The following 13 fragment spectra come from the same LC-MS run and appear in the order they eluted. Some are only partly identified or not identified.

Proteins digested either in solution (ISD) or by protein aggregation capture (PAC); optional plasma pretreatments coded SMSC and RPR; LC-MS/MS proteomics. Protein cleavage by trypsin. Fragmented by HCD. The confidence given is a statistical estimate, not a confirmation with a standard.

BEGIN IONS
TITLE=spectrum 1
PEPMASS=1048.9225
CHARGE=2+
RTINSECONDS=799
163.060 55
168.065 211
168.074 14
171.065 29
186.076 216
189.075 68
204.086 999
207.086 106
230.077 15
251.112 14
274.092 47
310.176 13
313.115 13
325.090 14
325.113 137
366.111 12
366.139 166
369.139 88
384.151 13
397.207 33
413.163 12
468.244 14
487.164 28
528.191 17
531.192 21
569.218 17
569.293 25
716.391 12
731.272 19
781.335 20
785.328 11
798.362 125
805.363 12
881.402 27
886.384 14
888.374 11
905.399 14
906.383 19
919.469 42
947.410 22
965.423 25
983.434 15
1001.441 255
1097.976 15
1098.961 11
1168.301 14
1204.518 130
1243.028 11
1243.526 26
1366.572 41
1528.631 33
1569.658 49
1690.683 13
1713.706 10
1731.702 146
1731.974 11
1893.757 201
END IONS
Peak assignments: y2 +YK 310.176 | y3 +S 397.207 | y4 +A 468.244 | y5 +T 569.293 | b2 +ND 230.077 | b3-H2O 313.115 | b4-H2O 384.151 | HexNAc-2H2O oxonium 168.065 | HexNAc-H2O oxonium 186.076 | HexNAc oxonium 204.086 | HexHexNAc oxonium 366.139 | Hex2HexNAc oxonium 528.191 | Y0 798.362 | Y1 1001.441 | Y2 1204.518 | Y3 1366.572 | Y4 1528.631 | Y5 1690.683
Potential peptides:
#1 N(HexNAc4Hex3)DTASYK | fairly confident
Modifications: an N-glycan of composition HexNAc4Hex3 on N1 | Calculated mass: 2095.8315 Da

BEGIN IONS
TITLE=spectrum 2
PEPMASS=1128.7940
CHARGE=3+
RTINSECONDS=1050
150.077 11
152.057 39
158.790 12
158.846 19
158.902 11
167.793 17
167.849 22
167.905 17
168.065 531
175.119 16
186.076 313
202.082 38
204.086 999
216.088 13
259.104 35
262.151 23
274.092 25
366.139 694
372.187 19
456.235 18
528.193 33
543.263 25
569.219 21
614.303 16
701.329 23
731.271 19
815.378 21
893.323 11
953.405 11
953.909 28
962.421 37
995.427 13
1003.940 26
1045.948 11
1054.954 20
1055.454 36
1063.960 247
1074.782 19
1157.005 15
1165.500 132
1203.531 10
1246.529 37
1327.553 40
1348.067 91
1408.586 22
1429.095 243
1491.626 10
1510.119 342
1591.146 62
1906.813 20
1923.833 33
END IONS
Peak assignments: y1 +R 175.119 | y2 +S 262.151 | y4 +GH 456.235 | y5 +S 543.263 | y6 +A 614.303 | y7 +S 701.329 | y8 +N 815.378 | b2 +NS 202.082 | b3 +G 259.104 | b4 +L 372.187 | b9 995.427 | HexNAc-2H2O oxonium 168.065 | HexNAc-H2O oxonium 186.076 | HexNAc oxonium 204.086 | HexHexNAc oxonium 366.139 | Hex2HexNAc oxonium 528.193 | Y0²⁺ 962.421 | Y1²⁺ 1063.960 | Y2²⁺ 1165.500 | Y3²⁺ 1246.529 | Y4²⁺ 1327.553 | Y5²⁺ 1408.586 | Y0 1923.833
Potential peptides:
#1 NSGLYTC(cam)QAN(HexNAc4Hex4)NSASGHSR | fairly confident
Modifications: carbamidomethylation on C7 and an N-glycan of composition HexNAc4Hex4 on N10 | Calculated mass: 3383.3577 Da

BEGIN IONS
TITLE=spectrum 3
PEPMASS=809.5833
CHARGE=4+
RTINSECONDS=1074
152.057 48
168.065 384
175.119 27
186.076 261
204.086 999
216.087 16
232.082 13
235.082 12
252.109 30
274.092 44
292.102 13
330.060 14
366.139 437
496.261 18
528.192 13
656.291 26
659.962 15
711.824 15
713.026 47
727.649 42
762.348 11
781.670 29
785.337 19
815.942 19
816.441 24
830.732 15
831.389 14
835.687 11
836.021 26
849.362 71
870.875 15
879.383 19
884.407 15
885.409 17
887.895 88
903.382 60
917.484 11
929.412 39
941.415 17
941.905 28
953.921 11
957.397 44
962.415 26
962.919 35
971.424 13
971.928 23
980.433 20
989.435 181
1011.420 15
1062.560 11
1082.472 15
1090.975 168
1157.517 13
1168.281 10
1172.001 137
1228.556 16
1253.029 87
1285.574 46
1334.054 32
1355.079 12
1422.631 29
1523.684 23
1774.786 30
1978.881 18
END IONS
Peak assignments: y1 +R 175.119 | y4 +PSH 496.261 | y5 +C(cam) 656.291 | y6 +E 785.337 | y7 +V 884.407 | y9 +C(cam)L 1157.517 | y10 +A 1228.556 | y11 +G 1285.574 | y12 +H 1422.631 | y12²⁺ 711.824 | y13 +T 1523.684 | y13²⁺ 762.348 | b2 +NH 252.109 | b2-NH3 235.082 | HexNAc-2H2O oxonium 168.065 | HexNAc-H2O oxonium 186.076 | HexNAc oxonium 204.086 | HexHexNAc oxonium 366.139 | Hex2HexNAc oxonium 528.192 | Y1³⁺ 659.962 | Y2³⁺ 727.649 | Y3³⁺ 781.670 | Y4³⁺ 835.687 | Y0²⁺ 887.895 | Y1²⁺ 989.435 | Y2²⁺ 1090.975 | Y3²⁺ 1172.001 | Y4²⁺ 1253.029 | Y5²⁺ 1334.054 | Y0 1774.786 | Y4³⁺ iso1 836.021
Potential peptides:
#1 NHTHGAC(cam)LVEC(cam)PSHR with an N-glycan of about 1461 Da, composition not settled | fairly confident

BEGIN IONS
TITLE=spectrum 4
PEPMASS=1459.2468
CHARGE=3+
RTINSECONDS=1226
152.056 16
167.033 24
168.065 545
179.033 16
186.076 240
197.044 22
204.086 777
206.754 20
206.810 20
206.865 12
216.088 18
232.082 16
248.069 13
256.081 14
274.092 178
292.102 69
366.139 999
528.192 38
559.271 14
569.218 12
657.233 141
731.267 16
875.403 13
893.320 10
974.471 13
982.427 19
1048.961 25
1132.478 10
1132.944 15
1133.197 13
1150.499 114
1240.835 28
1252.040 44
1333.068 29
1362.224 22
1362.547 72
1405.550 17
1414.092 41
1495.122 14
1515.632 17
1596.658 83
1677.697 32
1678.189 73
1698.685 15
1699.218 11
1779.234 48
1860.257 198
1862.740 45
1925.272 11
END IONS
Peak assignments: y5 559.271 | y7 +C(cam)R 875.403 | y8 +V 974.471 | b2 +SC(cam) 248.069 | HexNAc-2H2O oxonium 168.065 | HexNAc-H2O oxonium 186.076 | HexNAc oxonium 204.086 | NeuAc-H2O oxonium 274.092 | NeuAc oxonium 292.102 | HexHexNAc oxonium 366.139 | Hex2HexNAc oxonium 528.192 | HexHexNAcNeuAc oxonium 657.233 | Y0²⁺ 1048.961 | Y1²⁺ 1150.499 | Y2²⁺ 1252.040 | Y3²⁺ 1333.068 | Y4²⁺ 1414.092 | Y5²⁺ 1495.122
Potential peptides:
#1 SC(cam)VC(cam)TN(HexNAc5Hex6NeuAc1)SSQVVC(cam)RPEEGK | fairly confident
Modifications: carbamidomethylation on C2, carbamidomethylation on C4, an N-glycan of composition HexNAc5Hex6NeuAc1 on N6 and carbamidomethylation on C12 | Calculated mass: 4374.7177 Da

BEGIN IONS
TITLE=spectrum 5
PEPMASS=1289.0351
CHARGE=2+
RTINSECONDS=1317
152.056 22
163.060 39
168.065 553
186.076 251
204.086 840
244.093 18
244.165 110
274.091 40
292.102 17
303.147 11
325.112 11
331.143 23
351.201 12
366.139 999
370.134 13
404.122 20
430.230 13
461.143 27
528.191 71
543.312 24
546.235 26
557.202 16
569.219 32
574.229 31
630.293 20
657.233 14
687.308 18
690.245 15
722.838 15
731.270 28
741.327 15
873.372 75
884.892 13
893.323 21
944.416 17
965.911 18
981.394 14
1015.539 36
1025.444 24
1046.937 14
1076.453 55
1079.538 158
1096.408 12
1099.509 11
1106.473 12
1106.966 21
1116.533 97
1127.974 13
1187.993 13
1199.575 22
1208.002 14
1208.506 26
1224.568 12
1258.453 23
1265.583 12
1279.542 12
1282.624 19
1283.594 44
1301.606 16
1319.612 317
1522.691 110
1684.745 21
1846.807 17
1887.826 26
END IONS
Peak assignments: y2 +PK 244.165 | y4 +AD 430.230 | y5 +L 543.312 | b2 +NE 244.093 | b3 +C(cam) 404.122 | b4 +G 461.143 | b5 +I 574.229 | b6 +L 687.308 | b8 +AD 873.372 | b5-NH3 557.202 | b7-NH3 741.327 | a5 546.235 | HexNAc-2H2O oxonium 168.065 | HexNAc-H2O oxonium 186.076 | HexNAc oxonium 204.086 | HexHexNAc oxonium 366.139 | Hex2HexNAc oxonium 528.191 | Y0 1116.533 | Y1 1319.612 | Y2 1522.691 | Y3 1684.745 | Y4 1846.807 | int. C(cam)GI 331.143
Potential peptides:
#1 NEC(cam)GILADPK plus an N-glycan near 1461 Da; its composition is open | fairly confident

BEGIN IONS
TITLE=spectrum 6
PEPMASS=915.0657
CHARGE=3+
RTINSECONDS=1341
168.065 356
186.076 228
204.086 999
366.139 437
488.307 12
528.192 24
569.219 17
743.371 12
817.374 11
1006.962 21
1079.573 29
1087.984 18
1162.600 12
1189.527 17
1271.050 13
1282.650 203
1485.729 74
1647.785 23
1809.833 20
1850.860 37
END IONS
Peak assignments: no assignments
Potential peptides: no peptide assigned

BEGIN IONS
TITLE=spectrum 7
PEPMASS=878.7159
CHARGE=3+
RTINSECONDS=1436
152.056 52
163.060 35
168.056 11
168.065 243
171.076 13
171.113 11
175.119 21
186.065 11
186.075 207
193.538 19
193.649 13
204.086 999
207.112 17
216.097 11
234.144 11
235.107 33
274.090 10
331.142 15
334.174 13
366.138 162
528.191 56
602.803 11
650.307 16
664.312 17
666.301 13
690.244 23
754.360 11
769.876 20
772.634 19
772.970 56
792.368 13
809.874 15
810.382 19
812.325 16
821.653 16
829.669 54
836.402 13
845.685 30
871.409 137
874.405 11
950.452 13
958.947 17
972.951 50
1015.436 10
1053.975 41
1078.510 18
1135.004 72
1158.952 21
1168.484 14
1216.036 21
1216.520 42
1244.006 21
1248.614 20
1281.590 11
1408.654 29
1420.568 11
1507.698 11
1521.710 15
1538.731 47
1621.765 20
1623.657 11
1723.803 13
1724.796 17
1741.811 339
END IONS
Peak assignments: y1 +R 175.119 | b2 +AY 235.107 | b3 +V 334.174 | b6 +C(cam)GI 664.312 | b7 +Q 792.368 | a2 207.112 | HexNAc-2H2O oxonium 168.065 | HexNAc-H2O oxonium 186.075 | HexNAc oxonium 204.086 | HexHexNAc oxonium 366.138 | Hex2HexNAc oxonium 528.191 | Y0²⁺ 769.876 | Y1²⁺ 871.409 | Y2²⁺ 972.951 | Y3²⁺ 1053.975 | Y4²⁺ 1135.004 | Y5²⁺ 1216.036 | Y0 1538.731 | Y1 1741.811 | int. GI 171.113 | int. C(cam)GI 331.142
Potential peptides:
#1 AYVC(cam)GIQNSVSAN(HexNAc3Hex3)R | fairly confident
Modifications: carbamidomethylation on C4 and an N-glycan of composition HexNAc3Hex3 on N13 | Calculated mass: 2633.1273 Da

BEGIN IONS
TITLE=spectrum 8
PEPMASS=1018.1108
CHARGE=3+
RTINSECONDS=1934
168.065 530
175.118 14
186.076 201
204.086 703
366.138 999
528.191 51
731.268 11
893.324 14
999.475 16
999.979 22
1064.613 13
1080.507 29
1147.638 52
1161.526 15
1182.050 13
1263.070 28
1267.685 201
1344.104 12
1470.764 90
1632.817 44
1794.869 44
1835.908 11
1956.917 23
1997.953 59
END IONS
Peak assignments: no assignments
Potential peptides: no confident match

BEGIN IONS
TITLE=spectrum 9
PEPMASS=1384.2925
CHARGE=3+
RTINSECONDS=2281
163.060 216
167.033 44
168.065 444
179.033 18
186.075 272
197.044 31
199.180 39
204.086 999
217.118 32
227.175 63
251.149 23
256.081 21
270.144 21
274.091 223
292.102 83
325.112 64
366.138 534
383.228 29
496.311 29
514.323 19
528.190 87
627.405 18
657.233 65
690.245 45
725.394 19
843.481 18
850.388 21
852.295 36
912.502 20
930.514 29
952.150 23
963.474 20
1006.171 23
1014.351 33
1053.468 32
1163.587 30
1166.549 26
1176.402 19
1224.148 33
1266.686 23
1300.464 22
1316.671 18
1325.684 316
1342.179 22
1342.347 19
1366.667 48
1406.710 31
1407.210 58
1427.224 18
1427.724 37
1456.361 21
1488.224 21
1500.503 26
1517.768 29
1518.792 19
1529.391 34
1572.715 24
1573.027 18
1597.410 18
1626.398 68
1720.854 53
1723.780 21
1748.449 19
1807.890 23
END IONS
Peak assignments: y8 850.388 | y9 +L 963.474 | y11 +SI 1163.587 | y15 1517.768 | b2 +LL 227.175 | b5 +ISS 514.323 | b6 +L 627.405 | b8 +SE 843.481 | b9 +S 930.514 | y2-NH3 217.118 | b5-H2O 496.311 | b9-H2O 912.502 | b13-H2O 1266.686 | a2 199.180 | HexNAc-2H2O oxonium 168.065 | HexNAc-H2O oxonium 186.075 | HexNAc oxonium 204.086 | HexHexNAc oxonium 366.138 | Hex2HexNAc oxonium 528.190 | Y0²⁺ 1224.148 | Y1²⁺ 1325.684 | Y2²⁺ 1427.224 | Y2²⁺ iso1 1427.724
Potential peptides:
#1 LLISSLSESPASVSILSQADNTSK carrying about 1703 Da of N-glycan of unsettled composition, taking the precursor as the M+1 isotope peak | fairly confident

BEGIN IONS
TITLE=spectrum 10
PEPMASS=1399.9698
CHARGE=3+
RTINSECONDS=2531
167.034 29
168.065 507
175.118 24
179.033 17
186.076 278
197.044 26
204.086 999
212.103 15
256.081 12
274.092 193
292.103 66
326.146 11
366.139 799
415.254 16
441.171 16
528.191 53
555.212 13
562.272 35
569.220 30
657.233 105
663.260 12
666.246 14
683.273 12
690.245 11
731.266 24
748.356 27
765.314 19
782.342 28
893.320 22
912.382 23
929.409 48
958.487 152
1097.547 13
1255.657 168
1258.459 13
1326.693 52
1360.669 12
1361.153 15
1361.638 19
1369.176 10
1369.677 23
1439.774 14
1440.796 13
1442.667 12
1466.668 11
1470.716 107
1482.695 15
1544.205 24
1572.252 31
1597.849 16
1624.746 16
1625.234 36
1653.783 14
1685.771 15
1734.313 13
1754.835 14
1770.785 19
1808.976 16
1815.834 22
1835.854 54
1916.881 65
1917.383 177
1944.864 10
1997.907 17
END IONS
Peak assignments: y1 +R 175.118 | y5 562.272 | y6 +W 748.356 | y8 +PI 958.487 | y11 +PSI 1255.657 | y12 +A 1326.693 | y13 +L 1439.774 | y15 +GT 1597.849 | b2 +NP 212.103 | b3 +N 326.146 | b5 +ND 555.212 | b6 +Q 683.273 | b7 +V 782.342 | b8 +F 929.409 | b14 1482.695 | b6-NH3 666.246 | b7-NH3 765.314 | b8-NH3 912.382 | HexNAc-2H2O oxonium 168.065 | HexNAc-H2O oxonium 186.076 | HexNAc oxonium 204.086 | HexHexNAc oxonium 366.139 | Hex2HexNAc oxonium 528.191 | Y0²⁺ 1369.176 | Y1²⁺ 1470.716 | Y2²⁺ 1572.252 | Y4²⁺ 1734.313 | int. PNND 441.171 | Y0²⁺ iso1 1369.677
Potential peptides:
#1 NPNNDQVFPNGTLAPSIPIWGGSWR with an N-glycan of about 1461 Da, composition not settled | fairly confident

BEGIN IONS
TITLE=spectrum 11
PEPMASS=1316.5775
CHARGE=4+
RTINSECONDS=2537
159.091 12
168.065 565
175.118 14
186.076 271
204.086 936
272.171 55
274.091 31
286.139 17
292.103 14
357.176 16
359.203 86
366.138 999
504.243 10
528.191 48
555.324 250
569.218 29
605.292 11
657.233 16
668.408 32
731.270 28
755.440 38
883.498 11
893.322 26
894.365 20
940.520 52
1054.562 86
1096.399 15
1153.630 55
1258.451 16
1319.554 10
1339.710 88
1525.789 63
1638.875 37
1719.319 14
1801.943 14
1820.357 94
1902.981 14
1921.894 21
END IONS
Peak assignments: y1 +R 175.118 | y2 +P 272.171 | y3 +S 359.203 | y5 +PV 555.324 | y6 +L 668.408 | y7 +S 755.440 | y8 +Q 883.498 | y9 +G 940.520 | y10 +N 1054.562 | y11 +V 1153.630 | y12 +W 1339.710 | y13 +W 1525.789 | y14 +L 1638.875 | y15 +Y 1801.943 | y16 +T 1902.981 | b3 +DAV 286.139 | b4 +A 357.176 | b5 +F 504.243 | b6 +T 605.292 | b8 +C(cam)E 894.365 | b12 1319.554 | HexNAc-2H2O oxonium 168.065 | HexNAc-H2O oxonium 186.076 | HexNAc oxonium 204.086 | HexHexNAc oxonium 366.138 | Hex2HexNAc oxonium 528.191 | Y1²⁺ 1820.357 | Y2²⁺ 1921.894 | imm(W) 159.091
Potential peptides:
#1 DAVAFTC(cam)EPEAQNTTYLWWVNGQSLPVSPR, glycosylated (about 1826 Da of glycan, composition uncertain), taking the precursor as the M+1 isotope peak | fairly confident

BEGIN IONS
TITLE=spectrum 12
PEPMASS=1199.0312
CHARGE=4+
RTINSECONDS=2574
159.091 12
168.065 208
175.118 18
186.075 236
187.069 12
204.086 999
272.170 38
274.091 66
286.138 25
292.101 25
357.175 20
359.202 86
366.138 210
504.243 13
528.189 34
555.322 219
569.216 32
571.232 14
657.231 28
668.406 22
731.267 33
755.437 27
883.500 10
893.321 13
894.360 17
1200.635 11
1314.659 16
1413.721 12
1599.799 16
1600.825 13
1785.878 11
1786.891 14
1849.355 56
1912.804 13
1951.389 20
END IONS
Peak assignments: no assignments
Potential peptides: none found

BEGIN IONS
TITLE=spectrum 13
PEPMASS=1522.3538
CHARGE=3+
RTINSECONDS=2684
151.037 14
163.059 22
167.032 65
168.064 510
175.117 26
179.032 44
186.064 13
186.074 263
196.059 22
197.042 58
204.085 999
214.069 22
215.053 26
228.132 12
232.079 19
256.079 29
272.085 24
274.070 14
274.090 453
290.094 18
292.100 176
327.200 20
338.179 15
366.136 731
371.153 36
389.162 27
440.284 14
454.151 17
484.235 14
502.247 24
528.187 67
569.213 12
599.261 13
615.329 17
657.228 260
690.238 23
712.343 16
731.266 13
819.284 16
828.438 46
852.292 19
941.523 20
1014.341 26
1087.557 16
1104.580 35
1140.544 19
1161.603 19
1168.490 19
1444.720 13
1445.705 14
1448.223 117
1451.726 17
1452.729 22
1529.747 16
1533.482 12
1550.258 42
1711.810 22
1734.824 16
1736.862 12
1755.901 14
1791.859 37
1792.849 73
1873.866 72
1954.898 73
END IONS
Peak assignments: y1 +R 175.117 | y2 +Y 338.179 | b3 +SDS 290.094 | b4 +V 389.162 | b5 +I 502.247 | b6 +L 615.329 | b8 +NV 828.438 | b9 +L 941.523 | b10 +Y 1104.580 | b11 +G 1161.603 | b14 +PDA 1444.720 | b17 +PTI 1755.901 | y16-NH3 1734.824 | b3-H2O 272.085 | b4-H2O 371.153 | b5-H2O 484.235 | b7-NH3 712.343 | b10-NH3 1087.557 | HexNAc-2H2O oxonium 168.064 | HexNAc-H2O oxonium 186.074 | HexNAc oxonium 204.085 | NeuAc-H2O oxonium 274.090 | NeuAc oxonium 292.100 | HexHexNAc oxonium 366.136 | Hex2HexNAc oxonium 528.187 | HexHexNAcNeuAc oxonium 657.228 | Y1²⁺ 1448.223 | Y4²⁺ 1711.810 | Y5²⁺ 1792.849 | int. LN 228.132 | int. LNV 327.200 | int. VILN 440.284
Potential peptides:
#1 SDSVILNVLYGPDAPTISPLN(HexNAc3Hex6NeuAc1)TSYR | fairly confident
Modifications: an N-glycan of composition HexNAc3Hex6NeuAc1 on N21 | Calculated mass: 4564.0260 Da